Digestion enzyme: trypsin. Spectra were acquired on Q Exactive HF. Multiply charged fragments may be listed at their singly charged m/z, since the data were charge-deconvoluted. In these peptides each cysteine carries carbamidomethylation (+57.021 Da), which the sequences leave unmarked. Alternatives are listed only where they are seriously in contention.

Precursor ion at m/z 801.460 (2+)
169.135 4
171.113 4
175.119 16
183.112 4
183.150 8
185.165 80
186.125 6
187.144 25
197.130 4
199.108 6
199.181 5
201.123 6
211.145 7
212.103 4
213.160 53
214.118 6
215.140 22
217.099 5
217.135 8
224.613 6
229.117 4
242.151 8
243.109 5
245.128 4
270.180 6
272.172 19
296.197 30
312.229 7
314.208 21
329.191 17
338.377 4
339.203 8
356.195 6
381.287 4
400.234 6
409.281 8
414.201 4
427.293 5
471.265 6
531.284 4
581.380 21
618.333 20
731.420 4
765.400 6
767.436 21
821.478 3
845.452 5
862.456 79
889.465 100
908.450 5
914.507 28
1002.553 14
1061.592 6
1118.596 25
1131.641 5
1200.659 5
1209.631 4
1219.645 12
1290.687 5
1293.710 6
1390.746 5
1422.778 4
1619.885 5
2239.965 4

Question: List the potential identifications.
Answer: LVVATGFFGEPVLPR (confidence 99%)

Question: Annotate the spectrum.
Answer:
175.119 → y1 +R
272.172 → y2 +P
581.380 → y5 +PVL
767.436 → y7 +GE
914.507 → y8 +F
1061.592 → y9 +F
531.284 → y9^2
1219.645 → y11 +TG
1290.687 → y12 +A
213.160 → b2 +LV
312.229 → b3 +V
1118.596 → b11
185.165 → a2
270.180 → int VVA

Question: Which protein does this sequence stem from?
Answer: DUF6314 domain-containing protein (BJF96_g6360, A0A2J8EIJ9), residues 147 to 161.